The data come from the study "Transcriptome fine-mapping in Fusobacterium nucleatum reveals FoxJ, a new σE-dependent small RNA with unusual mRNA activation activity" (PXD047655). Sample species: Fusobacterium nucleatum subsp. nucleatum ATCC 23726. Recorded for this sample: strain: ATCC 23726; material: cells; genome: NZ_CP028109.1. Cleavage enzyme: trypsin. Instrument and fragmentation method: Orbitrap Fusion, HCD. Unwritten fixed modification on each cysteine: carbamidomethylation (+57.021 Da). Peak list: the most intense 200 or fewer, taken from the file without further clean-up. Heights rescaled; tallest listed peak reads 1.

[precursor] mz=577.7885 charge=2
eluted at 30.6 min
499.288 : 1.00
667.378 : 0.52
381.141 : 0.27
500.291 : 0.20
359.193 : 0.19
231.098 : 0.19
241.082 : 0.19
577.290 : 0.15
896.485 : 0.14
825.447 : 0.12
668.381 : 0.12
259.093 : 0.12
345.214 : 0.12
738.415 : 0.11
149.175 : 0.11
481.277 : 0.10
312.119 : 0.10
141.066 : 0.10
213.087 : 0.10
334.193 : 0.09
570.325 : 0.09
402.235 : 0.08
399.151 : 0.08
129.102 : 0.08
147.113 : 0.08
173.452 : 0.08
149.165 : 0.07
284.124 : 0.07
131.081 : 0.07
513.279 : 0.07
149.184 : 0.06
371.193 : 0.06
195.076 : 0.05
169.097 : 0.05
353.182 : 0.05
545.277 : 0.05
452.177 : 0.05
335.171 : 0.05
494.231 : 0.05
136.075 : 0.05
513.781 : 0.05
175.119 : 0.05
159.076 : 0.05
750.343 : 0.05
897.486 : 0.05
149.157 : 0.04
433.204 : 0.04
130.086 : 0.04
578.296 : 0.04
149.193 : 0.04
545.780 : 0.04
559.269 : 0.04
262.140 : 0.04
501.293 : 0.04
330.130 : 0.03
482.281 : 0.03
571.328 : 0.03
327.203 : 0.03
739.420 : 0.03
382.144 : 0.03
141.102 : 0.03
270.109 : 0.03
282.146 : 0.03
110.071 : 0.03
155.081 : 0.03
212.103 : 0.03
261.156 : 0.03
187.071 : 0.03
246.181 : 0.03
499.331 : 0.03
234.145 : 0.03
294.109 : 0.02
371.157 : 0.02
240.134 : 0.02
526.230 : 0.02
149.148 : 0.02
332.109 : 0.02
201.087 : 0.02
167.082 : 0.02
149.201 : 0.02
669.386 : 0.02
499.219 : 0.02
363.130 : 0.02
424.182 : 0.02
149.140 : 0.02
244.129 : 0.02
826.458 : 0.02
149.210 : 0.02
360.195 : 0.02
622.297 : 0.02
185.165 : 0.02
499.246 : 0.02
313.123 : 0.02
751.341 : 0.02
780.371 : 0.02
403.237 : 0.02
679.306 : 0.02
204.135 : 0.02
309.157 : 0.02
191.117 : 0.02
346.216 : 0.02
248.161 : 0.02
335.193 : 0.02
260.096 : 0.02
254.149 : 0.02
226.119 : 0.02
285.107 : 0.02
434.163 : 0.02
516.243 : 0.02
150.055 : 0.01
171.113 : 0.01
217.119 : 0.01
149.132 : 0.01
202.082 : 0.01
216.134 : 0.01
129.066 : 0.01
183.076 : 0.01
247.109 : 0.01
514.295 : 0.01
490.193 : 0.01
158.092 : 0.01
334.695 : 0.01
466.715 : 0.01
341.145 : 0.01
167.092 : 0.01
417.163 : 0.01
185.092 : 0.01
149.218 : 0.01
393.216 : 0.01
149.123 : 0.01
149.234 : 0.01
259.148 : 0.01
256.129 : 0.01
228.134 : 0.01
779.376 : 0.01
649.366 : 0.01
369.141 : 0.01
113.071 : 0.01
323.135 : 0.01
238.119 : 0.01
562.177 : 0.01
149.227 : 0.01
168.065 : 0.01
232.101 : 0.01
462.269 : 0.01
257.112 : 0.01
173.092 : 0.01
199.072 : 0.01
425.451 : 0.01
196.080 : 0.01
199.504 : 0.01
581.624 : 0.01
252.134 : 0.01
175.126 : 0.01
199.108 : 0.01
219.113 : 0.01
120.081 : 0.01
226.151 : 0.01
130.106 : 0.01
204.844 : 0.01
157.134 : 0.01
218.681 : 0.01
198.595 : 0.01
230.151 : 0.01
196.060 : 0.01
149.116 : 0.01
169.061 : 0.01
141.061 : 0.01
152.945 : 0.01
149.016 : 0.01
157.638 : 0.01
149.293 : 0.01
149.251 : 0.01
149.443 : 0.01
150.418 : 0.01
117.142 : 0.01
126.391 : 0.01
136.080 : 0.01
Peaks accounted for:
147.11	y1+
248.16	y2+
345.21	y3+
402.24	y4+
499.29	y5+
570.33	y6+
667.38	y7+
334.19	y7++
738.42	y8+
825.45	y9+
896.49	y10+
259.09	b2+
330.13	b3+
417.16	b4+
129.10	y1-H2O+
130.09	y1-NH3+
230.15	y2-H2O+
327.20	y3-H2O+
481.28	y5-H2O+
649.37	y7-H2O+
241.08	b2-H2O+
312.12	b3-H2O+
399.15	b4-H2O+
231.10	a2+
131.08	int AS-CO
141.07	int AS-H2O
141.10	int AP-CO
155.08	int PG
159.08	int AS
169.10	int AP
171.11	int PT-CO
173.09	int EA-CO
183.08	int EA-H2O
199.11	int PT
201.09	int EA
226.12	int APG
238.12	int SAP-H2O
240.13	int APA
252.13	int PGP
256.13	int SAP
353.18	int PGPT
130.11	y1-H2O+ iso1
232.10	a2+ iso1
260.10	b2+ iso1
313.12	b3-H2O+ iso1
334.70	y7++ iso1
346.22	y3+ iso1
403.24	y4+ iso1
482.28	y5-H2O+ iso1
500.29	y5+ iso1
501.29	y5+ iso2
571.33	y6+ iso1
668.38	y7+ iso1
669.39	y7+ iso2
739.42	y8+ iso1
826.46	y9+ iso1
897.49	y10+ iso1
Interpretation: EEASAPAPGPTK
Estimated probability: 99%
Chemical formula: C49H79N13O19; Calculated mass: 1153.5615 Da; Precursor mass error: +0.8 ppm; Matched intensity: 57%; Bonds covered: 10 of 11; Species: Fusobacterium nucleatum; Residues whose order the peaks leave open: none